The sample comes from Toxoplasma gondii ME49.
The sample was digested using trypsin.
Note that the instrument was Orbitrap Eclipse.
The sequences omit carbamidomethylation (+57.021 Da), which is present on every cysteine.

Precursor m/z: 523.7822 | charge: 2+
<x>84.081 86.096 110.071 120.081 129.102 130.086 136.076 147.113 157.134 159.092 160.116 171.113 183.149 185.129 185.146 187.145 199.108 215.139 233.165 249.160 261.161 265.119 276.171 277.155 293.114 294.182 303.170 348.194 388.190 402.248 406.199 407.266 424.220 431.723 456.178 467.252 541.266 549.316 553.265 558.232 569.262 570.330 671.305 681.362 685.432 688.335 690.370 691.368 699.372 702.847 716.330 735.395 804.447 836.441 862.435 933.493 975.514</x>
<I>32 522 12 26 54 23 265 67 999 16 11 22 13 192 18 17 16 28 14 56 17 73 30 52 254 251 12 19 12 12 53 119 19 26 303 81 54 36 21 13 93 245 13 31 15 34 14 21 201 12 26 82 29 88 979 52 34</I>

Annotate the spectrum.
147.113 is y1; 294.182 is y2; 407.266 is y3; 570.330 is y4; 699.372 is y5; 862.435 is y6; 431.723 is y6^2; 975.514 is y7; 185.129 is b2; 348.194 is b3; 129.102 is y1-H2O; 130.086 is y1-NH3; 276.171 is y2-H2O; 277.155 is y2-NH3; 681.362 is y5-H2O; 157.134 is a2; 233.165 is internal LF-CO; 261.161 is internal LF; 265.119 is internal YE-CO; 293.114 is internal YE; 388.190 is internal IYE-H2O; 406.199 is internal IYE; 456.178 is internal YEY; 553.265 is internal EYLF; 569.262 is internal IYEY; 84.081 is imm K-NH3; 86.096 is imm L/I; 120.081 is imm F; 136.076 is imm Y

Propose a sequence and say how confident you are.
AIYEYLFK
Estimated confidence: secure, 99%
Not ruled out: nothing close
Likely also present: IPTWFLNR [z=2] - 402.248 is y3; 549.316 is y4; 735.395 is y5; 836.441 is y6; 933.493 is y7